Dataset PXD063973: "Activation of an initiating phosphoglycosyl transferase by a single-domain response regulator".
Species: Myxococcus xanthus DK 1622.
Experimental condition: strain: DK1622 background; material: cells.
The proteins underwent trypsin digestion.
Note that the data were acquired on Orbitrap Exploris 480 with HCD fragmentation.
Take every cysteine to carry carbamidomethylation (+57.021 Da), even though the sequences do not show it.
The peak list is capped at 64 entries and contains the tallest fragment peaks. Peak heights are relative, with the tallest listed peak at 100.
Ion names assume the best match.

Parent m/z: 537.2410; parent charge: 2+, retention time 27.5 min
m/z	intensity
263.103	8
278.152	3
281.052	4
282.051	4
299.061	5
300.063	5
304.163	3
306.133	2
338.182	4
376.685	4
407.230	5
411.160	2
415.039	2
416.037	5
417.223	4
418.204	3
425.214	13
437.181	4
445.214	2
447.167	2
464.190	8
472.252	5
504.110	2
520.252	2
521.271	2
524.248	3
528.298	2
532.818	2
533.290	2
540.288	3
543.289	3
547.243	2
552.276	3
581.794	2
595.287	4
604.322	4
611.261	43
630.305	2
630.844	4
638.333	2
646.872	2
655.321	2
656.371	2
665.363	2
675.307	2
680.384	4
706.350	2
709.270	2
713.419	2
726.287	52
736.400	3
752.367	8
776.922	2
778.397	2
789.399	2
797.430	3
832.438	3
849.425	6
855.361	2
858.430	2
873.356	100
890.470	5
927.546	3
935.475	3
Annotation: 304.163 y2 +ER | 464.190 y3 +C | 611.261 y4 +F | 306.133 y4^2 | 726.287 y5 +D | 873.356 y6 +F | 437.181 y6^2 | 447.167 y3-17 | 709.270 y5-17 | 445.214 b4-18 | 263.103 internal-FD
Proposed peptides:
#1 SLFDFCER (99%)
Modified residues: only the fixed ones
Chemical formula: C47H68N12O15S
Theoretical neutral mass: 1072.4648 Da
Precursor mass error: +2.5 ppm
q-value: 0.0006
Taxon: Myxococcus xanthus
Measured neutral mass: 1072.467 Da